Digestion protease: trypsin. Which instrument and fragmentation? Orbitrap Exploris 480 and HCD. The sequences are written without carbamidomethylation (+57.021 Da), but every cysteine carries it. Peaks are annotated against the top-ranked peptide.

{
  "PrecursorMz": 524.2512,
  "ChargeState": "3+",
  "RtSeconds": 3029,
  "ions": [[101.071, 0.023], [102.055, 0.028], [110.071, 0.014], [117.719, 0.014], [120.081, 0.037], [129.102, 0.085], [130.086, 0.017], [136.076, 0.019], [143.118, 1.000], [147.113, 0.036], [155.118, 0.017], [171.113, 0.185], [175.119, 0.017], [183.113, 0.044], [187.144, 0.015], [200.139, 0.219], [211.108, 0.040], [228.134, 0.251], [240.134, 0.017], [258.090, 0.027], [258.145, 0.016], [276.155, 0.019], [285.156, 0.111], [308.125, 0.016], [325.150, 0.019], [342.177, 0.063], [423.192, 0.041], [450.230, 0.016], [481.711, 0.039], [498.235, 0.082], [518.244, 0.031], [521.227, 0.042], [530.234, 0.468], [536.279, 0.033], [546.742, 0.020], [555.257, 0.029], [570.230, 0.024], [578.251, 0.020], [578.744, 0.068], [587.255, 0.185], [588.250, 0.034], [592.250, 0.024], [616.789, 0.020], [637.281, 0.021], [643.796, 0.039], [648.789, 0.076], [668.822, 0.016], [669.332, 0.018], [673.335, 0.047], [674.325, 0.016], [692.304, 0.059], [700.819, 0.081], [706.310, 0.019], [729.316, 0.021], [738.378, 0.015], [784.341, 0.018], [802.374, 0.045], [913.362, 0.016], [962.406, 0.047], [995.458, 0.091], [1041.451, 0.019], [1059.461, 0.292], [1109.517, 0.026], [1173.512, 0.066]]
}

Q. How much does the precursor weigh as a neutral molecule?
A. Mass (neutral) 1569.732 Da, computed as (m/z − 1.00728) × 3.

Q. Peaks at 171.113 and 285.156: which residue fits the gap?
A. With a residue mass of 114.043, asparagine (N) matches the gap of 114.043.

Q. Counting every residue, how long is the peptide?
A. It contains 13 residues.

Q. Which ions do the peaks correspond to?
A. 102.055 -> immonium E, 110.071 -> immonium H, 129.102 -> y1-H2O, 130.086 -> y1-NH3, 143.118 -> a2, 147.113 -> y1, 171.113 -> b2, 200.139 -> internal IN-CO, 228.134 -> internal IN, 258.090 -> internal PC, 258.145 -> y2-H2O, 276.155 -> y2, 285.156 -> b3, 342.177 -> internal NLN, 423.192 -> y3, 481.711 -> y7 2+, 498.235 -> y8-CH4SO 2+, 521.227 -> y8-H2O 2+, 530.234 -> y8 2+, 536.279 -> y4, 555.257 -> y9-CH4SO 2+, 578.251 -> y9-H2O 2+, 578.744 -> y9-NH3 2+, 587.255 -> y9 2+, 637.281 -> internal PCEHI, 643.796 -> y10 2+, 668.822 -> y11-CH4SO 2+, 673.335 -> y5, 692.304 -> y11-NH3 2+, 700.819 -> y11 2+, 738.378 -> y6-CH4SO, 802.374 -> y6, 962.406 -> y7, 995.458 -> y8-CH4SO, 1041.451 -> y8-H2O, 1059.461 -> y8, 1173.512 -> y9

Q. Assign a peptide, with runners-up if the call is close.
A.
1. GINLNPCEHIM(ox)EK: 0.99

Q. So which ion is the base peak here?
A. The ion observed at m/z 143.118 is a2. It represents the first 2 residues (GI), charge 1+, minus CO.

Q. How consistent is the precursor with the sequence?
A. Theory gives m/z 524.2499; the error is then +2.4 ppm.

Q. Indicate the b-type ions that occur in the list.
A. b2 and b3.